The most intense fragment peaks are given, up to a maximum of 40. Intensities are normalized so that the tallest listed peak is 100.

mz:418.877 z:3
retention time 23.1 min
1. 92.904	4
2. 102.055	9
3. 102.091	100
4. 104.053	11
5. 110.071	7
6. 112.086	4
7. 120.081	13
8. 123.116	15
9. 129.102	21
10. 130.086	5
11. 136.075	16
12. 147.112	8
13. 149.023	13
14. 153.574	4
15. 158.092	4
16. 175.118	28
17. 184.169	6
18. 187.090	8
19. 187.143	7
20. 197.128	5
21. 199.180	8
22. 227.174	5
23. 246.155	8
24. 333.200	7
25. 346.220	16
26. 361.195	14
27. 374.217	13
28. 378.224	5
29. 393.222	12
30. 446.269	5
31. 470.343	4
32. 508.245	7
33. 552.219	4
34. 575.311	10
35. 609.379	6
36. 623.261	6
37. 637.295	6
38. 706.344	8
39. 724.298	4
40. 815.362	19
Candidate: RGFKEEDFAR, probability 99%
Modifications: none | Calculated monoisotopic mass: 1253.6153 Da | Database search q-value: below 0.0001 | Neutral mass: 1253.609 Da
Peak annotations: E immonium 102.06 | R-NH3 immonium 112.09 | F immonium 120.08 | y1-NH3 158.09 | y1 175.12 | y2 246.16 | a3 333.20 | b3 361.20 | y3 393.22 | y4 508.25 | y5 637.30

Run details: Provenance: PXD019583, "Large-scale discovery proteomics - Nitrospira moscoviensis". The biological material was derived from Nitrospira moscoviensis. Conditions of this sample: run type: fraction series; strain: M-1; genome: NZ_CP011801.1; material: cells; medium: NOB mineral salts medium with nitrite; setting: membrane bioreactor, steady state; extract: soluble protein fraction, high pH reversed-phase fractionated; fraction: high pH fraction 8. Protease used: trypsin. Instrument: Q Exactive.